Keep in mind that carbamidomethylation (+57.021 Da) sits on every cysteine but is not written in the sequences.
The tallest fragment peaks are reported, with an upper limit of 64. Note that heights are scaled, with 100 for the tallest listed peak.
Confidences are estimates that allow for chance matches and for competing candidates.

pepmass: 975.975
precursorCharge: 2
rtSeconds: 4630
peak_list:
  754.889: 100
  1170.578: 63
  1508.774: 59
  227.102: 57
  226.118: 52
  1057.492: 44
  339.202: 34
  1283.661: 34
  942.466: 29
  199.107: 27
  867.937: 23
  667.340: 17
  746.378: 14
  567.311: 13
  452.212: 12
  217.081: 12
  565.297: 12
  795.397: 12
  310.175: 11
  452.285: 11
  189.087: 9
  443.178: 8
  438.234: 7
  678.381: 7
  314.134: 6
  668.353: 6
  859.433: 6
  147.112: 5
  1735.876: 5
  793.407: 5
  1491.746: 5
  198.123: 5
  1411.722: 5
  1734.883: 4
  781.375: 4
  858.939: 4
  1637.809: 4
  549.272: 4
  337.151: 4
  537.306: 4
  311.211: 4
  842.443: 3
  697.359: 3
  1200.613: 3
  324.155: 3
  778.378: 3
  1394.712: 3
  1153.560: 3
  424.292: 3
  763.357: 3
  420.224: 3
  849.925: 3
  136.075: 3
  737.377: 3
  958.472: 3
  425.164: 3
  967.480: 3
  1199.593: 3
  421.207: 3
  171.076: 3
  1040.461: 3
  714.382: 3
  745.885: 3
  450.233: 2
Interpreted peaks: 147.112 (y1 +K), 310.175 (y2 +Y), 438.234 (y3 +Q), 667.340 (y5 +TQ), 795.397 (y6 +Q), 942.466 (y7 +F), 1057.492 (y8 +D), 1170.578 (y9 +L), 1283.661 (y10 +I), 1411.722 (y11 +Q), 1508.774 (y12 +P), 754.889 (y12++), 1637.809 (y13 +E), 867.937 (y14++ +P), 217.081 (b2 +SE), 314.134 (b3 +P), 443.178 (b4 +E), 781.375 (b7 +PQI), 420.224 (y3-H2O), 421.207 (y3-NH3), 778.378 (y6-NH3), 1040.461 (y8-NH3), 1153.560 (y9-NH3), 697.359 (y11-H2O++), 1491.746 (y12-NH3), 745.885 (y12-H2O++), 746.378 (y12-NH3++), 858.939 (y14-H2O++), 425.164 (b4-H2O), 763.357 (b7-H2O), 189.087 (a2), 198.123 (internal PQ-CO), 199.107 (internal EP-CO), 226.118 (internal PQ), 227.102 (internal EP), 324.155 (internal PEP), 339.202 (internal PQI), 452.212 (internal PEPQ), 452.285 (internal PQIL), 565.297 (internal PEPQI), 567.311 (internal PQILD), 678.381 (internal PEPQIL), 714.382 (internal PQILDF), 136.075 (imm(Y))
Proposed peptide: SEPEPQILDFQTQQYK
Chance of being right: 0.99
Modifications: none | Elemental formula: C87H131N21O30 | Calculated mass: 1949.9371 Da | Backbone bonds with an ion: 13 of 15 | Order not fixed by the main ion series: S1-E2, T12-Q13

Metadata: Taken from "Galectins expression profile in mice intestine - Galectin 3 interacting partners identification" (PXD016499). Sample: Mus musculus. Proteins were subjected to digestion with trypsin. Fragmentation: HCD.